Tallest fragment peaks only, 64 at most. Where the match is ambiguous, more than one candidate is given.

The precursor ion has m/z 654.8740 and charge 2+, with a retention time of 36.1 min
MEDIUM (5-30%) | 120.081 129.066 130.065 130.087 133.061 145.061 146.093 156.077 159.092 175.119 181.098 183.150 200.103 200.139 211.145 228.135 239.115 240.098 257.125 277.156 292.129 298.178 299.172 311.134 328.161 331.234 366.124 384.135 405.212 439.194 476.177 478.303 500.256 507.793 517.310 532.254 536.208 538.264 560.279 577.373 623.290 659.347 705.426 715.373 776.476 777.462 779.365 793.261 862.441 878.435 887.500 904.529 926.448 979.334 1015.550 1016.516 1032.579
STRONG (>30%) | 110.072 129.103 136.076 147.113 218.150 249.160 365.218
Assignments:
imm(F): 120.081
y1-H2O: 129.103
y1-NH3: 130.087
imm(Y): 136.076
y1: 147.113
QA internal: 200.103
y2-H2O: 200.139
y2: 218.150
QV internal: 228.135
a2: 249.160
QQ internal: 257.125
b2: 277.156
YQ internal: 292.129
AQV internal: 299.172
QQA internal: 328.161
y3: 365.218
b3: 405.212
y4: 478.303
y5: 577.373
y6: 705.426
y7: 776.476
y8-NH3: 887.500
y8: 904.529
y9-NH3: 1015.550
y9: 1032.579
Putative IDs: {"LYQQAQVIFAK": "very high, 99%"}
Mass error: +7.4 ppm
Matched intensity: 58%
Bonds covered: 9 of 10
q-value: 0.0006

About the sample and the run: Digestion: trypsin. Instrument = Q Exactive; fragmentation = HCD.